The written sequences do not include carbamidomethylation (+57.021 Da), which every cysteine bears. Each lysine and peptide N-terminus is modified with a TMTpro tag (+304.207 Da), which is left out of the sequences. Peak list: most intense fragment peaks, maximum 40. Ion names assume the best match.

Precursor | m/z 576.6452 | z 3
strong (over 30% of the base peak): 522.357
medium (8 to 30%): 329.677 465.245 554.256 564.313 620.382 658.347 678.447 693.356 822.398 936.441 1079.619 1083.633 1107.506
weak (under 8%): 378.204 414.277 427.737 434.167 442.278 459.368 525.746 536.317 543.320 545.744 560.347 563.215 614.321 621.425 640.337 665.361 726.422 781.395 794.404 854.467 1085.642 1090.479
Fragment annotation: 522.357: y2+ +AK, 621.425: y3+ +V, 678.447: y4+ +G, 465.245: b1+ +C, 564.313: b2+ +V, 693.356: b3+ +E, 822.398: b4+ +E, 936.441: b5+ +N, 1107.506: b7+ +NG, 1090.479: b7-NH3+, 536.317: a2+, 665.361: a3+, 794.404: a4+
First choice: CVEENNGVAK - very strong, 99%
PTMs: only the fixed ones
Theoretical neutral mass: 1726.9169 Da
Precursor mass error: -1.8 ppm
Intensity explained: 63%
Protein match: Neutral amino acid transporter B(0) (SLC1A5, Q15758)
Protein's organism: Homo sapiens

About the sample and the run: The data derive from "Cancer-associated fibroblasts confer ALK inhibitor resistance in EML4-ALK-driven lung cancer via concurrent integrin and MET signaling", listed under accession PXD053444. The biological source of the sample is Homo sapiens. Sample conditions: run type: fraction series; extract: whole proteome (no phospho-enrichment); tmt channels: vehicle (DMSO) or ALK inhibitor (AL1), monoculture or coculture with fibroblasts, 4 replicates each; fraction: 09. The peptides result from digestion with trypsin. Data were collected on Q Exactive.